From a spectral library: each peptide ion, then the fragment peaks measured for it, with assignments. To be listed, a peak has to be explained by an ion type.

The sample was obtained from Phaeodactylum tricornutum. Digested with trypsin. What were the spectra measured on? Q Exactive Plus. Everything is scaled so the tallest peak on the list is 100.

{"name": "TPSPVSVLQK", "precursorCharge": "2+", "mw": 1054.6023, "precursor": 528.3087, "peaks": {"74.0607": [13, "a1"], "84.0450": [17, "immonium Q-NH3"], "84.0814": [30, "immonium K-NH3"], "86.0970": [100, "immonium L/I"], "101.0714": [15, "immonium Q"], "129.1023": [41, "y1-H2O"], "130.0863": [17, "y1-NH3"], "147.1127": [34, "y1"], "171.1127": [20, "a2"], "199.1075": [16, "b2"], "258.1445": [6, "a3"], "275.1718": [5, "y2"], "286.1402": [7, "b3"], "385.7417": [15, "y7++"], "388.2575": [5, "y3"], "519.2991": [4, "prec-H2O++"], "574.3546": [10, "y5"], "673.4265": [4, "y6"], "770.4760": [14, "y7"], "857.5148": [9, "y8"]}}
Match probability: 0.99

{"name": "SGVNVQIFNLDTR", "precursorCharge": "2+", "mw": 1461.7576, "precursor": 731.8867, "peaks": {"101.0710": [9, "immonium Q"], "120.0806": [25, "immonium F"], "129.1020": [15, "internal GV-CO"], "145.0601": [6, "b2"], "157.0967": [6, "internal GV"], "158.0914": [4, "y1-NH3"], "175.1184": [23, "y1"], "186.1230": [27, "internal VN-CO"], "214.1178": [39, "internal VN"], "226.1179": [7, "b3-H2O"], "228.1336": [26, "internal VQ"], "242.1487": [6, "internal QI"], "244.1283": [28, "b3"], "271.1389": [7, "internal GVN"], "276.1656": [100, "y2"], "340.1602": [8, "b4-H2O"], "341.1438": [13, "b4-NH3"], "342.1761": [9, "internal NVQ"], "358.1710": [28, "b4"], "391.1927": [8, "y3"], "429.2456": [9, "a5"], "440.2109": [14, "b5-NH3"], "457.2386": [18, "b5"], "504.2758": [6, "y4"], "568.2702": [8, "b6-NH3"], "618.3190": [17, "y5"], "765.3847": [58, "y6"], "878.4688": [47, "y7"], "988.5170": [8, "y8-H2O"], "989.5024": [21, "y8-NH3"], "1006.5281": [72, "y8"], "1105.5962": [23, "y9"], "1219.6378": [14, "y10"]}}
Match probability: 0.99